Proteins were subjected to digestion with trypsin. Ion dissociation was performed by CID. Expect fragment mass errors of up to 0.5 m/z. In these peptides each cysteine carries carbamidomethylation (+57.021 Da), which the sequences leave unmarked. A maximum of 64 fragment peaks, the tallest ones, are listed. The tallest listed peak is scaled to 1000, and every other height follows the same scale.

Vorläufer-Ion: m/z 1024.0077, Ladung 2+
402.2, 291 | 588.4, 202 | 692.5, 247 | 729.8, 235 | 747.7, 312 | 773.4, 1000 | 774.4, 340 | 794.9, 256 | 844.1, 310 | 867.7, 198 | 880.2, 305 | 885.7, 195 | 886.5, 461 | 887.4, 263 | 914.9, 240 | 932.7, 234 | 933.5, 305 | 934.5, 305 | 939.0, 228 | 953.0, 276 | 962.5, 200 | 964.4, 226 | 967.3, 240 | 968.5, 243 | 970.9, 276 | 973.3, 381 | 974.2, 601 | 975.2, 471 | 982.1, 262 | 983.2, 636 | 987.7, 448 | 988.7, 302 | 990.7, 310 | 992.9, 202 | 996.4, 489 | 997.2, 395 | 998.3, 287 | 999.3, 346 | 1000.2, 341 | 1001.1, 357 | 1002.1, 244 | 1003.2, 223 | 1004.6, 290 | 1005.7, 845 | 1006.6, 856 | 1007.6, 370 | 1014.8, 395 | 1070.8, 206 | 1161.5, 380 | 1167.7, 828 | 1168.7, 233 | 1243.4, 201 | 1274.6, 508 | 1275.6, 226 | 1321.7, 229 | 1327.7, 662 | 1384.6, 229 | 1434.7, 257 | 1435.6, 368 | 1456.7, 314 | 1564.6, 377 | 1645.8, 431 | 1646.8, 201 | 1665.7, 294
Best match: AAGIDYECPALIGSVQPSAK
Confidence in the match: 99%
Modified residues: only the fixed ones
Molecular formula: C89H143N23O30S
Cleavages seen: 8 of 19
Observed mass: 2046.001 Da
Stretches of unproven order: G3-Y6, A10-L11, G13-Q16, P17-K20
Interpreted peaks:
402.2 → y4
773.4 → y8
886.5 → y9
1070.8 → y11
1167.7 → y12
1327.7 → y13
1456.7 → y14
953.0 → y18++
1161.5 → b11
1274.6 → b12
1645.8 → b16
1014.8 → p-H2O++
774.4 → y8 M+1
887.4 → y9 M+1
1168.7 → y12 M+1
1275.6 → b12 M+1
1646.8 → b16 M+1